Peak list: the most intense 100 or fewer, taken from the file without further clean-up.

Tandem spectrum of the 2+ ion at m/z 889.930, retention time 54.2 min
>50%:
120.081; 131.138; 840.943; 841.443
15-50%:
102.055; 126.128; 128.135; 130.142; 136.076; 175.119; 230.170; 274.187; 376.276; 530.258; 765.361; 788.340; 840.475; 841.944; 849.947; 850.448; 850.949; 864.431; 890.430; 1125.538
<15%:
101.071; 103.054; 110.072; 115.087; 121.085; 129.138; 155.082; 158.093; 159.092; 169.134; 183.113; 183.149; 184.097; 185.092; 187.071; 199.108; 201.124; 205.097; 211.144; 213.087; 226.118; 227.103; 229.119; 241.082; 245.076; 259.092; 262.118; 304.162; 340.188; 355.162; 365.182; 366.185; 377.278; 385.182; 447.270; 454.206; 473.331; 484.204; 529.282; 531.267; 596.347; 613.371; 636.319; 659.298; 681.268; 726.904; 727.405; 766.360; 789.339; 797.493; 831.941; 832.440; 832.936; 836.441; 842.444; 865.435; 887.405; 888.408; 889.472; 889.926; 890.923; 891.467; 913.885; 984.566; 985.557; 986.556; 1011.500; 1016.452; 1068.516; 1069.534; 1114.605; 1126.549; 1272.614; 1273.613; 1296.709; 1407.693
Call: [Acetyl]-ADRS[Phospho]LEGMALPLEVR (confidence 0.99)
Modifications: acetylation on the N-terminus and phosphorylation on S4 | Chemical formula: C72H124N21O27PS | Share of listed intensity explained: 43% | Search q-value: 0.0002 | From protein: Disco interacting protein 2 homolog C (Dip2c, E9PWR4) | Location: 2-16 | Species: Mus musculus | Residues whose order the peaks leave open: A1-R3, S4-L5, G7-M8, A9-L10, P11-E13
Annotated peaks:
175.119  y1
274.187  y2
613.371  y5
797.493  y7
985.557  y9
1114.605  y10
385.182  b3
158.093  y1-NH3
596.347  y5-NH3
1296.709  y12-H3PO4
726.904  y13-H3PO4(2+)
454.206  b4-H3PO4
1068.516  b10-H3PO4
1407.693  b13-H3PO4
840.943  parent-H3PO4(2+)
340.188  internal PLE
102.055  imm(E)
126.128  tag reporter
128.135  tag reporter
129.138  tag reporter
130.142  tag reporter
131.138  tag reporter
727.405  y13-H3PO4(2+) isotope
841.443  parent-H3PO4(2+) isotope
841.944  parent-H3PO4(2+) 2nd isotope
842.444  parent-H3PO4(2+) 3rd isotope
986.556  y9 isotope

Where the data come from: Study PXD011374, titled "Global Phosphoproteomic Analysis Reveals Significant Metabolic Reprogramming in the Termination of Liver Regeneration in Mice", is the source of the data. Organism of origin: Mus musculus. Sample details: material: liver; extract: phosphopeptides (IMAC enrichment). The digest was prepared with trypsin. Spectra were acquired by HCD fragmentation; the instrument was Q Exactive Plus.